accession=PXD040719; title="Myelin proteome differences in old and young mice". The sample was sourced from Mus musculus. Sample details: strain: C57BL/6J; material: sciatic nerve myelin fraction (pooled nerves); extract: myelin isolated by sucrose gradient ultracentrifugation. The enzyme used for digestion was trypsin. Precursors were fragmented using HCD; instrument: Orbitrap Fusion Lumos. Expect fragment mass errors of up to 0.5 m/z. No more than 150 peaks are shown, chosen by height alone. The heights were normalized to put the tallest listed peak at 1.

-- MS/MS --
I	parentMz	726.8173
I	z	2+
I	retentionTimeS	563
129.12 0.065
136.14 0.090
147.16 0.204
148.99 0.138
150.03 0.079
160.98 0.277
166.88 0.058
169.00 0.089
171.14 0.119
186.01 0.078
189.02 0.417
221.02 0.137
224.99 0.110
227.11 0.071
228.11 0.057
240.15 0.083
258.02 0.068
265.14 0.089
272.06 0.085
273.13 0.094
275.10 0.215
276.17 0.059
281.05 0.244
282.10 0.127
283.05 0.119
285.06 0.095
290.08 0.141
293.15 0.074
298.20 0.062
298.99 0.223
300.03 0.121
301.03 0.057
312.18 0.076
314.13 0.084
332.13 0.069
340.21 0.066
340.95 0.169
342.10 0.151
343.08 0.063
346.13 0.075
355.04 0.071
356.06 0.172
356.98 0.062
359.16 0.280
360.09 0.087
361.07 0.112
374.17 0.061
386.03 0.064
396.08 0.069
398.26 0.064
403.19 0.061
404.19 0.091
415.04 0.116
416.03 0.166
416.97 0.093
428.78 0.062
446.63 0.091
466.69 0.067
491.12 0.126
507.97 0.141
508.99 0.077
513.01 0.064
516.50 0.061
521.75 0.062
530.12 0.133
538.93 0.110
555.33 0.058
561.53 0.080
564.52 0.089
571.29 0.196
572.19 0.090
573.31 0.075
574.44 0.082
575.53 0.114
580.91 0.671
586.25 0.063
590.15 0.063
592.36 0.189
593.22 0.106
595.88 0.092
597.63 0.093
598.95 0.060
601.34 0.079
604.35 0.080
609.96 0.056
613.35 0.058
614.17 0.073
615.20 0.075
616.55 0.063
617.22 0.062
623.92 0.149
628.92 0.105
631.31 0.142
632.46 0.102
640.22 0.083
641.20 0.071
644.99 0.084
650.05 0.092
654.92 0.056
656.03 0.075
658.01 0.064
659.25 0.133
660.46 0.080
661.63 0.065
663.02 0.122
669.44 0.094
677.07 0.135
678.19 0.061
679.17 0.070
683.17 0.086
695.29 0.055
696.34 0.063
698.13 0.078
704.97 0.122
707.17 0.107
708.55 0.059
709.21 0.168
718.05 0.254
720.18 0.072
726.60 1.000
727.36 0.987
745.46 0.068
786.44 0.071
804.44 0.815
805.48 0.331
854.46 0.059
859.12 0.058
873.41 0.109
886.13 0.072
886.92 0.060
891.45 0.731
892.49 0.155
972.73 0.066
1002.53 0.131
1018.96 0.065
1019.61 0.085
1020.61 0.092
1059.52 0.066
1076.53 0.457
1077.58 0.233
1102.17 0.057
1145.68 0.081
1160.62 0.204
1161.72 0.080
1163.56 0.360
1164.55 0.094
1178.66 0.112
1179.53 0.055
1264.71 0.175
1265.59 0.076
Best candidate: GMTSGQSPDTSEQK (prob. 99%)
Molecular formula: C56H93N17O26S | Share of listed intensity explained: 33% | Cleavages seen: 10 of 13 | Taxon: Mus musculus | Neutral mass: 1451.620 Da | Residues whose order the peaks leave open: G1-M2, P8-D9, T10-S11
Labelled peaks: 129.12: y1-H2O, 147.16: y1, 160.98: a2, 171.14: b2-H2O, 189.02: b2, 272.06: b3-H2O, 275.10: y2, 290.08: b3, 359.16: b4-H2O, 360.09: b4-H2O iso1, 404.19: y3, 538.93: y10²⁺, 592.36: y5, 631.31: b7-H2O, 718.05: precursor-H2O²⁺, 786.44: y7-H2O, 804.44: y7, 805.48: y7 iso1, 873.41: y8-H2O, 891.45: y8, 892.49: y8 iso1, 1019.61: y9, 1059.52: y10-NH3, 1076.53: y10, 1077.58: y10 iso1, 1163.56: y11, 1164.55: y11 iso1, 1264.71: y12, 1265.59: y12 iso1